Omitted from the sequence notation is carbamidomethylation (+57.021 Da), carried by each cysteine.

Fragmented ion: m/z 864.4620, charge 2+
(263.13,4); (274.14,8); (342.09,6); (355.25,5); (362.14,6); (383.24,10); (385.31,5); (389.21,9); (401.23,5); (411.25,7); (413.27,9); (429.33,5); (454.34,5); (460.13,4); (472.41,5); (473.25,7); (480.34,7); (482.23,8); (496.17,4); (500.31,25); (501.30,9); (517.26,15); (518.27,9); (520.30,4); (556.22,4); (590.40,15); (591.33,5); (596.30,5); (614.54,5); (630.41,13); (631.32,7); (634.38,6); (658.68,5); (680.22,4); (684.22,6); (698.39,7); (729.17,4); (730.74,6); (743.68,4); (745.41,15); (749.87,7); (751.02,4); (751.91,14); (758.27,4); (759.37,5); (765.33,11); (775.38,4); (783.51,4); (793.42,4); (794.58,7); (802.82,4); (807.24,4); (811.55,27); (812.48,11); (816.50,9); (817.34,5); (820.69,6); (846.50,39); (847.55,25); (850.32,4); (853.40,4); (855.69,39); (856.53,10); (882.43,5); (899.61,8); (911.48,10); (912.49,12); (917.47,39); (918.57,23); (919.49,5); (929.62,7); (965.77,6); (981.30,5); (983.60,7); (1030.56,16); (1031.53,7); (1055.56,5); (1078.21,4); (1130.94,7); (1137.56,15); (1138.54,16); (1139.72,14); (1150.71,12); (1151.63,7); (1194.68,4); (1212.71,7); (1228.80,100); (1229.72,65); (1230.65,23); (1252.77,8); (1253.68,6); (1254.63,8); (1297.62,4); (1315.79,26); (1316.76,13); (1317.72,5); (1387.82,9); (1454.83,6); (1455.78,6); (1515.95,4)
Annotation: y2 (274.14), y3 (389.21), y5 (517.26), y6 (630.41), y7 (745.41), y8 (846.50), y9 (917.47), y10 (1030.56), y12 (1228.80), y13 (1315.79), y15 (1515.95), b4 (413.27), b5 (500.31), b7 (698.39), b8 (811.55), b10 (983.60), b15 (1454.83), y13-18 (1297.62), b5-18 (482.23), b8-18 (793.42), a4 (385.31), a5 (472.41), a8 (783.51), precursor-18(2+) (855.69), b5 isotope (501.30), y6 isotope (631.32), b8 isotope (812.48), y8 isotope (847.55), y9 isotope (918.57), y10 isotope (1031.53), y12 isotope (1229.72), y13 isotope (1316.76), b15 isotope (1455.78)
Top hit: LVEASPTLATDLGADVR
Match confidence: 99%
Other candidates: -
Chemical formula: C74H126N20O27
Bonds covered: 11 of 16
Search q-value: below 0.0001
Measured neutral mass: 1726.909 Da

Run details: The analysed material came from Cutibacterium granulosum DSM 20700. Digestion was done with trypsin. Precursors were fragmented using CID; instrument: Orbitrap Fusion Lumos. Fragment masses are of low resolution, good to about 0.5 m/z.